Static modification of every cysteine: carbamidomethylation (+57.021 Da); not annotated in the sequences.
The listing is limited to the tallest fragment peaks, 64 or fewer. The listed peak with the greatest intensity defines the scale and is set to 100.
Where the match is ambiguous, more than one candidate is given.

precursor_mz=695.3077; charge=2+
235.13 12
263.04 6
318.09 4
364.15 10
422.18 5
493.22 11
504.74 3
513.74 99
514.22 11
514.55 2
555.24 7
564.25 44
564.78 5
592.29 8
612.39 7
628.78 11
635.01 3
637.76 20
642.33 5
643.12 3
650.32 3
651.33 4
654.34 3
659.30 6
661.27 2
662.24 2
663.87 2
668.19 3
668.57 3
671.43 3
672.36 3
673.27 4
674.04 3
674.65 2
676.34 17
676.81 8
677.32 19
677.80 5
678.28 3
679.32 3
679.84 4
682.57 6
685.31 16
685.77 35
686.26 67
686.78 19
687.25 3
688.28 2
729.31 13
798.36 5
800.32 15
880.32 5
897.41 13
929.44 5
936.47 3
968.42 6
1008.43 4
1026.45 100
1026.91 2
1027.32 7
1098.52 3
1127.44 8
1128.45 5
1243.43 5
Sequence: DFTPEAHVACDK
Estimated probability: 99%
Formula: C59H88N16O21S | Precursor neutral mass: 1388.601 Da | Stretches of unproven order: none
Matched peaks:
- 235.13: a2
- 263.04: b2
- 364.15: b3
- 422.18: y3
- 493.22: y4
- 513.74: y9^2
- 564.25: y10^2
- 592.29: y5
- 628.78: y11-H2O^2
- 637.76: y11^2
- 661.27: b6
- 686.26: parent-H2O^2
- 729.31: y6
- 798.36: b7
- 800.32: y7
- 897.41: b8
- 929.44: y8
- 968.42: b9
- 1008.43: y9-H2O
- 1026.45: y9
- 1127.44: y10
- 1128.45: b10
- 1243.43: b11

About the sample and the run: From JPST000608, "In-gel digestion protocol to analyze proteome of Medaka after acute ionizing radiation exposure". Peptides were generated by digestion with trypsin. Low-resolution MS/MS; allow 0.5 m/z on fragment masses.